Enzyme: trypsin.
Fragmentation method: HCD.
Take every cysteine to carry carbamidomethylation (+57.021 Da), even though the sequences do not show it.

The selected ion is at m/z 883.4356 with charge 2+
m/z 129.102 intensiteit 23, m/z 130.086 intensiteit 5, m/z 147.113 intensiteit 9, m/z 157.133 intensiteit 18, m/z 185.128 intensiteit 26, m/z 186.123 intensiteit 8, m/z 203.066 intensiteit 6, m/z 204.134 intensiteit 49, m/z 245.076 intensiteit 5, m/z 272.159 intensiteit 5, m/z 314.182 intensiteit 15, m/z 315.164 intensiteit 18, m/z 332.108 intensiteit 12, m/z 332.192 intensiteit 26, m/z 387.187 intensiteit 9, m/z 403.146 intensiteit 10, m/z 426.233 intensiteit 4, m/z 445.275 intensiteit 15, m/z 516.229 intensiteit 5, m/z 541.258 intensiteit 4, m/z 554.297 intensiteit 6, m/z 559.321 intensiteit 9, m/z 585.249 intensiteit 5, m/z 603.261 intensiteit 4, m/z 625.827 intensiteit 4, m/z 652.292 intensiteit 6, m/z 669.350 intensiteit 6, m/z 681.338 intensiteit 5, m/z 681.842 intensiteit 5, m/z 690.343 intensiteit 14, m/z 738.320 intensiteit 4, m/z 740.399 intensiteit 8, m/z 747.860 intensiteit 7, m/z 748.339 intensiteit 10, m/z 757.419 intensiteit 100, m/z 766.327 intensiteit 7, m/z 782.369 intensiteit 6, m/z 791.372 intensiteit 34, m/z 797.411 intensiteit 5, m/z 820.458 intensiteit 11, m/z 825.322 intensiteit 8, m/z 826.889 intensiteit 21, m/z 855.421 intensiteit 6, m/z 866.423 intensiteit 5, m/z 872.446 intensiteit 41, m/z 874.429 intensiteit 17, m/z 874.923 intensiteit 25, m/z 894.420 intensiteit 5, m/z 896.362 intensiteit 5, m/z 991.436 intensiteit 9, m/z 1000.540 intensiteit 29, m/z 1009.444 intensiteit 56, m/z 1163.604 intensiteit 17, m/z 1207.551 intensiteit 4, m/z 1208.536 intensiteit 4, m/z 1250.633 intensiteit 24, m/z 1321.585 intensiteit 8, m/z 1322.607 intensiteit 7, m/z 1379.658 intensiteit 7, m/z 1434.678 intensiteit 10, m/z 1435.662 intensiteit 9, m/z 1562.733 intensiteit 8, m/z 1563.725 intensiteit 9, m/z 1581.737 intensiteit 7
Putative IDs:
1. IASDESYKDPTNLQGK, 0.99
Mods: none; Molecular formula: C75H120N20O29; Calculated mass: 1764.8530 Da; Precursor error: +2.1 ppm; Intensity explained: 90%; Backbone bonds with an ion: 14 of 15; Neutral mass: 1764.857 Da
Ions assigned:
m/z 129.102 intensiteit 23 y1-H2O, m/z 130.086 intensiteit 5 y1-NH3, m/z 147.113 intensiteit 9 y1, m/z 157.133 intensiteit 18 a2, m/z 185.128 intensiteit 26 b2, m/z 186.123 intensiteit 8 y2-H2O, m/z 203.066 intensiteit 6 internal SD, m/z 204.134 intensiteit 49 y2, m/z 245.076 intensiteit 5 internal DE, m/z 272.159 intensiteit 5 b3, m/z 314.182 intensiteit 15 y3-H2O, m/z 315.164 intensiteit 18 y3-NH3, m/z 332.108 intensiteit 12 internal SDE, m/z 332.192 intensiteit 26 y3, m/z 387.187 intensiteit 9 b4, m/z 403.146 intensiteit 10 internal ASDE, m/z 426.233 intensiteit 4 internal PTNL, m/z 445.275 intensiteit 15 y4, m/z 516.229 intensiteit 5 b5, m/z 541.258 intensiteit 4 ?, m/z 554.297 intensiteit 6 ?, m/z 559.321 intensiteit 9 y5, m/z 585.249 intensiteit 5 b6-H2O, m/z 603.261 intensiteit 4 b6, m/z 625.827 intensiteit 4 y11^2, m/z 652.292 intensiteit 6 b12-H2O^2, m/z 669.350 intensiteit 6 ?, m/z 681.338 intensiteit 5 y12-H2O^2, m/z 681.842 intensiteit 5 y12-H2O^2+i, m/z 690.343 intensiteit 14 y12^2, m/z 738.320 intensiteit 4 ?, m/z 740.399 intensiteit 8 y7-NH3, m/z 747.860 intensiteit 7 y13^2, m/z 748.339 intensiteit 10 ?, m/z 757.419 intensiteit 100 y7, m/z 766.327 intensiteit 7 b7, m/z 782.369 intensiteit 6 y14-H2O^2, m/z 791.372 intensiteit 34 y14^2, m/z 797.411 intensiteit 5 ?, m/z 820.458 intensiteit 11 ?, m/z 825.322 intensiteit 8 ?, m/z 826.889 intensiteit 21 y15^2, m/z 855.421 intensiteit 6 y8-NH3, m/z 866.423 intensiteit 5 a8, m/z 872.446 intensiteit 41 y8, m/z 874.429 intensiteit 17 prec-H2O^2, m/z 874.923 intensiteit 25 prec-NH3^2, m/z 894.420 intensiteit 5 b8, m/z 896.362 intensiteit 5 ?, m/z 991.436 intensiteit 9 b9-H2O, m/z 1000.540 intensiteit 29 y9, m/z 1009.444 intensiteit 56 b9, m/z 1163.604 intensiteit 17 y10, m/z 1207.551 intensiteit 4 b11, m/z 1208.536 intensiteit 4 ?, m/z 1250.633 intensiteit 24 y11, m/z 1321.585 intensiteit 8 b12, m/z 1322.607 intensiteit 7 ?, m/z 1379.658 intensiteit 7 ?, m/z 1434.678 intensiteit 10 b13, m/z 1435.662 intensiteit 9 ?, m/z 1562.733 intensiteit 8 b14, m/z 1563.725 intensiteit 9 y14-H2O, m/z 1581.737 intensiteit 7 y14